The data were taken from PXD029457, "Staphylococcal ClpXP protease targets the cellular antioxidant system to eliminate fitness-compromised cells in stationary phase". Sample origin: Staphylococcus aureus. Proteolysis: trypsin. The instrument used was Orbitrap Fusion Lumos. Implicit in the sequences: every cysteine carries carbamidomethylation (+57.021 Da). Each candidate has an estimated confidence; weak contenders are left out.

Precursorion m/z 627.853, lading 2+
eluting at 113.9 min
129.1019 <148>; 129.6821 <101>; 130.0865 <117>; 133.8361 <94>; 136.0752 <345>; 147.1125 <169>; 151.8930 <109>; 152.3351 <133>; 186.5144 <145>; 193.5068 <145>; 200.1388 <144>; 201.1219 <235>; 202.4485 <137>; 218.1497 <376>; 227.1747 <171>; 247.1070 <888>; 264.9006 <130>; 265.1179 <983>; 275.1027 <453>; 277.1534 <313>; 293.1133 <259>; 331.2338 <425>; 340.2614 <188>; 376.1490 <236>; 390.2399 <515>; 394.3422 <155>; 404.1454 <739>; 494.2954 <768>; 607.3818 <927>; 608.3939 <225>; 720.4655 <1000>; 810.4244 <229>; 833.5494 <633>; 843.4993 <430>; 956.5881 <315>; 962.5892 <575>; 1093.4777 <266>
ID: EYELLIYLAK (near certain, 99%)
Modifications: none
Monoisotopic mass: 1253.6907 Da
Bonds covered: 8 of 9
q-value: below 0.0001
Precursor neutral mass: 1253.691 Da
Ions assigned: y1 (147.11) | y2 (218.15) | y3 (331.23) | y4 (494.30) | y5 (607.38) | y6 (720.47) | y7 (833.55) | y8 (962.59) | b2 (293.11) | y1-H2O (129.10) | y1-NH3 (130.09) | y2-H2O (200.14) | y2-NH3 (201.12) | b2-H2O (275.10) | b3-H2O (404.15) | a2 (265.12) | internal-LL (227.17) | internal-IY (277.15) | internal-LLI (340.26) | internal-LIY (390.24) | Y immonium (136.08)